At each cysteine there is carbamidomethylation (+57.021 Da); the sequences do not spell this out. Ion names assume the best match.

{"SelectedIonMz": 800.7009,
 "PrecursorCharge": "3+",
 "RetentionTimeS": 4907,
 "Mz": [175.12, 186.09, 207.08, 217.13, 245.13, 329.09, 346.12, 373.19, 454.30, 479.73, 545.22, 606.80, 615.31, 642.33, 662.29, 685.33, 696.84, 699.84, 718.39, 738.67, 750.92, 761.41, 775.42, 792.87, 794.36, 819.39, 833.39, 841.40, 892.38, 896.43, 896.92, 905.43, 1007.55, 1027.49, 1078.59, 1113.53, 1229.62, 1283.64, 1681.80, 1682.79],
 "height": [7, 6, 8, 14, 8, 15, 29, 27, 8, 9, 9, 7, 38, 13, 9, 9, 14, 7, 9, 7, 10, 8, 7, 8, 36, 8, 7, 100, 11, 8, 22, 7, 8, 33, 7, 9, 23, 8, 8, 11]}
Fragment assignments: y1+ 175.12 | b2+ 186.09 | internal PF-CO 217.13 | internal PF 245.13 | b3-NH3+ 329.09 | b3+ 346.12 | internal PFQ 373.19 | y12++ 642.33 | y18+++ 685.33 | y13++ 699.84 | y7+ 718.39 | y19+++ 738.67 | y14++ 792.87 | precursor-H2O+++ 794.36 | y15++ 841.40 | y16-H2O++ 896.43 | y16-NH3++ 896.92 | y16++ 905.43 | y18++ 1027.49 | y10+ 1113.53 | y12+ 1283.64 | y15+ 1681.80 | y15+ 13C 1682.79
Rank 1: QGCPFQPWDGLEEHSQALSGR picked at isotope +1 90%
Intensity explained: 68%
Bonds covered: 10 of 20
Protein's organism: Homo sapiens
Measured neutral mass: 2399.081 Da (M+1 peak)

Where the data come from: The biological material was derived from Homo sapiens. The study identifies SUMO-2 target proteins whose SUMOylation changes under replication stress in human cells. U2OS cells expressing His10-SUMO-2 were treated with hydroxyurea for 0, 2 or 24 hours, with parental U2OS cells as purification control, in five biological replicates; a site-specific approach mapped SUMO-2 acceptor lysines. Experimental condition: strain: U2OS; treatment: hydroxyurea; time: 24 h; extract: His10-SUMO-2 conjugate purification (denaturing). Enzyme: trypsin. Peptides were fragmented with HCD.